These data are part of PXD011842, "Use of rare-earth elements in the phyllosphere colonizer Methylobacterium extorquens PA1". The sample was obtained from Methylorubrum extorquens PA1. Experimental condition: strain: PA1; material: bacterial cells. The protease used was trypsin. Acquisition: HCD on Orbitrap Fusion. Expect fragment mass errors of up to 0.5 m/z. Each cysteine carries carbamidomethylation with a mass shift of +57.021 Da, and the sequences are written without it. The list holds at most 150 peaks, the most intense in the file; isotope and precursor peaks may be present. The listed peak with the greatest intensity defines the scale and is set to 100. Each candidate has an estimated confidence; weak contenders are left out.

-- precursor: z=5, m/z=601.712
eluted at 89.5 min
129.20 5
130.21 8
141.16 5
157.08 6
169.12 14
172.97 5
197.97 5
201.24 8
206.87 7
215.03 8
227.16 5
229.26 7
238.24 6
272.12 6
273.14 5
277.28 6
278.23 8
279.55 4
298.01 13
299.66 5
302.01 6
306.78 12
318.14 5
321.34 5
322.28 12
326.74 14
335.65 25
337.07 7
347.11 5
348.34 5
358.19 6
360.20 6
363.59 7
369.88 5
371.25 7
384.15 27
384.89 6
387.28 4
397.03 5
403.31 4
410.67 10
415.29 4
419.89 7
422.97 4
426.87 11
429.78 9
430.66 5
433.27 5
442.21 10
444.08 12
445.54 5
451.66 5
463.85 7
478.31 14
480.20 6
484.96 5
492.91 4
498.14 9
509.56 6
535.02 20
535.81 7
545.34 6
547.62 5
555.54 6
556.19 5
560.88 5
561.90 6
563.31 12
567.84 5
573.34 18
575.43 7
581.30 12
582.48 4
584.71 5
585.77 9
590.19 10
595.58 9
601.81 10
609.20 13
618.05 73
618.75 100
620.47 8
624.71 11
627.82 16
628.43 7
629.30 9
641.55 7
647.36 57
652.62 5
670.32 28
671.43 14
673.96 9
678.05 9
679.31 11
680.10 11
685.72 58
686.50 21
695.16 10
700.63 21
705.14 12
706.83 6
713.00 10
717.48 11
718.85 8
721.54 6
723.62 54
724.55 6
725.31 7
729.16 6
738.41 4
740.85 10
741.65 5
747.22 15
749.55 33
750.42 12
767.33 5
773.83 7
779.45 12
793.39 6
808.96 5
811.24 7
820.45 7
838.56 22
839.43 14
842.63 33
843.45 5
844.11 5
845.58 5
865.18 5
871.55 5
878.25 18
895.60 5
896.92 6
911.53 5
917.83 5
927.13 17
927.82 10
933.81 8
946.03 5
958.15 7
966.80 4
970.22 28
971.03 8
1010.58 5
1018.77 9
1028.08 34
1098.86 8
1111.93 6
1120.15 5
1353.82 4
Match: N[Deamidated]GDREPPALDSPAWKDWLLTELARPR
Chance of being right: 0.95
Competing matches: none in contention
Molecular formula: C134H206N38O41; Explained intensity: 29%; Cleavages seen: 10 of 25; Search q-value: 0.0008; Protein's organism: Methylorubrum extorquens; Order not shown by the fragments: N1-E5, L9-D10, A13-W17, T20-E21, L22-R26
Peak annotations: 306.78 y5^2 | 335.65 b6^2 | 535.02 y9^2 | 573.34 b5 | 618.05 y15^3 | 647.36 y16^3 | 670.32 b6 | 671.43 b6+i | 685.72 y17^3 or y11^2 | 749.55 y12^2 or b7-H2O | 767.33 b7 | 779.45 y20^3 | 838.56 b8 | 839.43 b8+i | 842.63 y7 | 843.45 y7+i | 878.25 y14^2 | 970.22 y16^2